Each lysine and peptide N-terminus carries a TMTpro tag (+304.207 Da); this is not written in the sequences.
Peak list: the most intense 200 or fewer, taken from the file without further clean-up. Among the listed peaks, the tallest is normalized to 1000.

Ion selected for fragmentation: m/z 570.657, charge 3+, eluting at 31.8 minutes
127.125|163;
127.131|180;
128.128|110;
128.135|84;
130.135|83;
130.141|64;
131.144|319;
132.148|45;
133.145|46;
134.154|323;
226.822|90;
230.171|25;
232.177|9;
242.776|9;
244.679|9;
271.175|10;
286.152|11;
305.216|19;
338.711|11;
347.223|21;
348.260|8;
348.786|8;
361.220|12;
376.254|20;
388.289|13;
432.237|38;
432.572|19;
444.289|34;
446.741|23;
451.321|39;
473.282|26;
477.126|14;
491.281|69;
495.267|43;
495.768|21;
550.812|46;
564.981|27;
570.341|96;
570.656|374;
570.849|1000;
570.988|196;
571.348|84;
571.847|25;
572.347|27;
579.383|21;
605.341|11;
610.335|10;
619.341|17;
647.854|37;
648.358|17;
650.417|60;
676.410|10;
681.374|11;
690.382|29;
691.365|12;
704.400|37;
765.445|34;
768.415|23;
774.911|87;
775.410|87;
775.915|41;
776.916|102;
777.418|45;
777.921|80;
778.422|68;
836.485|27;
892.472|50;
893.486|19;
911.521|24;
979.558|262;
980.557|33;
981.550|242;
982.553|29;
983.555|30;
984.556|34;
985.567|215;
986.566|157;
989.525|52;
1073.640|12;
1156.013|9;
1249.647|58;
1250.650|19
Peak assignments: 473.282 y4; 610.335 y5; 892.472 y8; 446.741 y8 2+; 989.525 y9; 495.267 y9 2+; 1249.647 y11; 361.220 b3 2+; 550.812 b7 2+; 619.341 b8 2+; 647.854 b9 2+; 704.400 b10 2+; 768.415 b11 2+; 286.152 y2-NH3; 271.175 b2-NH3 2+; 564.981 parent-NH3 3+; 570.656 parent 3+; 305.216 tag ion; 127.125 reporter; 127.131 reporter; 128.128 reporter; 128.135 reporter; 130.135 reporter; 130.141 reporter; 131.144 reporter; 132.148 reporter; 133.145 reporter; 134.154 reporter; 495.768 y9 2+ 13C; 570.988 parent 3+ 13C; 648.358 b9 2+ 13C; 1250.650 y11 13C
Sequence: RPYPPGQHGLQR - 99%
Backbone bonds with an ion: 8 of 11
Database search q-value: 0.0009
Order not shown by the fragments: P2-Y3, P5-Q7

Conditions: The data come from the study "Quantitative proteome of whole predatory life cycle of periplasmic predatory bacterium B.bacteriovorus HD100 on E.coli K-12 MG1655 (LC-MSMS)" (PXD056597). The sample analysed here came from Bdellovibrio bacteriovorus HD100. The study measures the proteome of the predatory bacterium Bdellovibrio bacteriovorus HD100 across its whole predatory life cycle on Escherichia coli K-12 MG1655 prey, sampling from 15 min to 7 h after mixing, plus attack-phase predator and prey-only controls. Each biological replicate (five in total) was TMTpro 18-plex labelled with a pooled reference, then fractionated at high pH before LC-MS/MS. Experimental condition: strain: HD100 and K-12 MG1655; material: cell pellet; genotype: wild type; medium: Ca/HEPES buffer. Enzyme: trypsin. Mass spectrometer used: Orbitrap Fusion Lumos.